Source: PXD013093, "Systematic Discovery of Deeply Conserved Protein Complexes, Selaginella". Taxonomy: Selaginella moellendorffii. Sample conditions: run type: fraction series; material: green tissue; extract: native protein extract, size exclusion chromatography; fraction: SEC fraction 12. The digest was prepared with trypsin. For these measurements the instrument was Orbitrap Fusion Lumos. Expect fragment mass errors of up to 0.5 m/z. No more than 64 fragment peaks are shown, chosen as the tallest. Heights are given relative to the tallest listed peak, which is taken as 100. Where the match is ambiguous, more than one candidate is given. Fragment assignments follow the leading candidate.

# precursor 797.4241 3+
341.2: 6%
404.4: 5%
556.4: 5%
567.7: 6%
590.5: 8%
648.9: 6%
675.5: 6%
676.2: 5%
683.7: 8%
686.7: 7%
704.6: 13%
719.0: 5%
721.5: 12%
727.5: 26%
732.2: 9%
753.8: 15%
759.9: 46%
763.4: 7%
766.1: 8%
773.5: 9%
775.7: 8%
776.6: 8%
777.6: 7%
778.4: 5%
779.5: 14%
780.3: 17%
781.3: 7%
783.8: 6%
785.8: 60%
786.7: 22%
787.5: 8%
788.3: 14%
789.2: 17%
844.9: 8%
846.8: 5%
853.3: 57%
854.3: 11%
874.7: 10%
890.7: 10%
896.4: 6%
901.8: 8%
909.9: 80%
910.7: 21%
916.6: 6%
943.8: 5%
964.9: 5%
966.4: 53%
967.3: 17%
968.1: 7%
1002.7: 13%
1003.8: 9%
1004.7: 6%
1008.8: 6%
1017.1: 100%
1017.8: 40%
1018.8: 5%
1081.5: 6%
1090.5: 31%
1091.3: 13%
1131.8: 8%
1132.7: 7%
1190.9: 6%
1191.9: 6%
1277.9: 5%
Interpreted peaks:
b3-H2O 341.2
y12++ 675.5
y13++ 732.2
y20+++ 759.9
y7 789.2
y15++ 853.3
y16++ 909.9
y17++ or b17++ 966.4
y19++ 1090.5
Top candidate: NPFTLINQLTDTDKTNNSLLK, probability 0.90
Modifications: none
Elemental formula: C104H172N28O36
Calculated monoisotopic mass: 2389.2489 Da
Mass error: +0.7 ppm
Matched intensity: 31%
Bonds covered: 7 of 20
Order taken from the database: F3-L5, N7-Q8, T10-K14, T15-K21